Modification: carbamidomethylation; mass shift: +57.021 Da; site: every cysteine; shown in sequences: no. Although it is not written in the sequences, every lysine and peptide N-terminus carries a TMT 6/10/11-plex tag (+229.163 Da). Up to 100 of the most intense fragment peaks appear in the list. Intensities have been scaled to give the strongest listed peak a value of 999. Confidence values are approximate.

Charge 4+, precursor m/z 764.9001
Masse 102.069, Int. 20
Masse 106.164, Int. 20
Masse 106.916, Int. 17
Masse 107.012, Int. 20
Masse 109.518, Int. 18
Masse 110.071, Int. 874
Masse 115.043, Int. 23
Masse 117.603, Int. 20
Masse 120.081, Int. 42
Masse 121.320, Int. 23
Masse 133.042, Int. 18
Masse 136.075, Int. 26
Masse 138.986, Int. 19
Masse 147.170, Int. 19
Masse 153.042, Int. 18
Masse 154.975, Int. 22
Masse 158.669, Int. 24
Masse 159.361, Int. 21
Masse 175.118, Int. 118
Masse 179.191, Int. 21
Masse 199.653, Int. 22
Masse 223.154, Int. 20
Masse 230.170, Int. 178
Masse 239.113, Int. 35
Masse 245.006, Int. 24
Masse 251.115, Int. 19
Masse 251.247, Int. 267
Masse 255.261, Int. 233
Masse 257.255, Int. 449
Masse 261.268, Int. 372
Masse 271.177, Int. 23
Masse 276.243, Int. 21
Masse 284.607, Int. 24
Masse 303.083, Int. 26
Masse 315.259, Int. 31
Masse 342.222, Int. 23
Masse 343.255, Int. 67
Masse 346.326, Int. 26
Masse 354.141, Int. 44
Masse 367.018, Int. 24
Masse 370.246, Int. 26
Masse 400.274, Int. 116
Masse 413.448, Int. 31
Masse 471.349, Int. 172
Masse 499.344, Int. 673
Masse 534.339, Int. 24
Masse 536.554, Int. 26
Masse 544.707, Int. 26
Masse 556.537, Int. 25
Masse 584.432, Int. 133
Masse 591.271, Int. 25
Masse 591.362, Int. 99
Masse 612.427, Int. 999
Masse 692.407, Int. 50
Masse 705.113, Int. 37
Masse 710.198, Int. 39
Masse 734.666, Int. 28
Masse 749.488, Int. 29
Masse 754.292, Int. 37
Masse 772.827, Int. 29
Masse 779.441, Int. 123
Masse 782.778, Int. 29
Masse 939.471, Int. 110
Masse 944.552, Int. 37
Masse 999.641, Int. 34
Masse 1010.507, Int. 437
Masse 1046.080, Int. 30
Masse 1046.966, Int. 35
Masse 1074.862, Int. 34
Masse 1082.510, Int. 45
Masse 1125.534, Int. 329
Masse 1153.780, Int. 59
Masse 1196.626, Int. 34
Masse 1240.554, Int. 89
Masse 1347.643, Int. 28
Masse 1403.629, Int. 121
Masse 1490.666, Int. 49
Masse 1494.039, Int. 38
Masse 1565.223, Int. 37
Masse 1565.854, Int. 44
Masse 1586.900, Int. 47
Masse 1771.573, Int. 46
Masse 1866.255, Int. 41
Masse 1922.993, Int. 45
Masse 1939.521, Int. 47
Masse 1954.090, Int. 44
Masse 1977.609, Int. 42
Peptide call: IGVLHTDTETKYDDACSTGFVIR (confidence 99%)
Elemental formula: C128[13C]8H216N32[15N]2O43S
Calculated monoisotopic mass: 3055.5690 Da
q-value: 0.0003
Measured neutral mass: 3055.571 Da
Identified fragments: 612.427 b4, 110.071 imm. H, 499.344 b3, 1010.507 y9, 1125.534 y10, 230.170 whole tag, 471.349 a3, 584.432 a4, 779.441 y7, 1403.629 y12, 175.118 y1, 400.274 b2, 939.471 y8, 591.362 y5, 1240.554 y11, 343.255 b1, 692.407 y6, 354.141 int(HTD), 120.081 imm. F, 239.113 int(HT), 315.259 a1, 749.488 b5, 136.075 imm. Y, 370.246 y3-NH3, 534.339 y4, 271.177 y2-NH3, 133.042 imm. C(cam)

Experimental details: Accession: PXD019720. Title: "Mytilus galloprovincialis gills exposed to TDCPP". The sample comes from Mytilus galloprovincialis. Conditions of this sample: run type: fraction series; material: gills; mixed conditions: control, solvent control (acetone) and TDCPP 10 µg/L at 7 and 28 days; extract: high pH reversed-phase peptide fraction; fraction: fraction 5. Proteins were digested with trypsin. Instrument used: LTQ Orbitrap Elite.